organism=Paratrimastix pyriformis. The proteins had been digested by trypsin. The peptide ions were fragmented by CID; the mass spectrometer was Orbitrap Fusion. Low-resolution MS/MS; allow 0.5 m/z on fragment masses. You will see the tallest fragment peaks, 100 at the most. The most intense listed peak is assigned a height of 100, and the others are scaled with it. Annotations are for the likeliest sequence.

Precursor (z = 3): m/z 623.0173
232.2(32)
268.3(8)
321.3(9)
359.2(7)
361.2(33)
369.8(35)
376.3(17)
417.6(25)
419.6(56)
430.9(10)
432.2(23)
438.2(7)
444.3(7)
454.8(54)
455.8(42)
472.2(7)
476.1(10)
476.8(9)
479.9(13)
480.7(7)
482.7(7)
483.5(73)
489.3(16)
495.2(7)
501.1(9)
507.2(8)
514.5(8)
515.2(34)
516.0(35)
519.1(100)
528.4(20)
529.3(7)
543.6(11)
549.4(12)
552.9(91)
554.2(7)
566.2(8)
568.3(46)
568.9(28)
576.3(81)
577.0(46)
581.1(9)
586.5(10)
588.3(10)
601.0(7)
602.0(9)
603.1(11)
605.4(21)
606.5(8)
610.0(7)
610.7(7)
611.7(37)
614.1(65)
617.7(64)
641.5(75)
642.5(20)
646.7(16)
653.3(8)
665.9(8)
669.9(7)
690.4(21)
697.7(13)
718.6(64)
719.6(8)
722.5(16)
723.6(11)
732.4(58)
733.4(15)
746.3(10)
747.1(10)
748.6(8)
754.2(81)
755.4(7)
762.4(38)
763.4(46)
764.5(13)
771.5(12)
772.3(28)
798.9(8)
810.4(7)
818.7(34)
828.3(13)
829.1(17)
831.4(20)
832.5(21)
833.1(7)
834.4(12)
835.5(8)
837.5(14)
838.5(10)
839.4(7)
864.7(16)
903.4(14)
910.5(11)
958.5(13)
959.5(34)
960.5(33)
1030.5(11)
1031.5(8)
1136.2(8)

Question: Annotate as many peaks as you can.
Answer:
mz,ion
232.2,y2 +GR
361.2,y3 +E
432.2,y4 +A
732.4,y6 +NW
831.4,y7 +V
959.5,y9 +GA
1030.5,y10 +A
516.0,y10^2+
614.1,y12^2+ +PV
528.4,b4
641.5,b5 +L
837.5,b7 +PV
454.8,b8^2+ +A
483.5,b9^2+ +G
519.1,b10^2+ +A
568.3,b11^2+ +V
718.6,b13^2+ +NW
754.2,b14^2+ +A
818.7,b15^2+ +E
529.3,b4 13C
642.5,b5 13C
733.4,y6 13C
838.5,b7 13C
1031.5,y10 13C

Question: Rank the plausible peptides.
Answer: {"(tmt)-AGVALPVAGAVNWAEGR": "99%"}

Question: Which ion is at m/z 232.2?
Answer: That's y2 at m/z 232.2, in other words the last 2 residues (GR), charge 1+.

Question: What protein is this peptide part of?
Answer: Cilia- and flagella-associated protein 61 (PAPYR_197, A0ABQ8UVQ4), residues 760 to 776.

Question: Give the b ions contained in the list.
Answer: b4, b5, b7, b8, b9, b10, b11, b13, b14 and b15.

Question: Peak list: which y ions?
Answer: y2, y3, y4, y6, y7, y9, y10 and y12.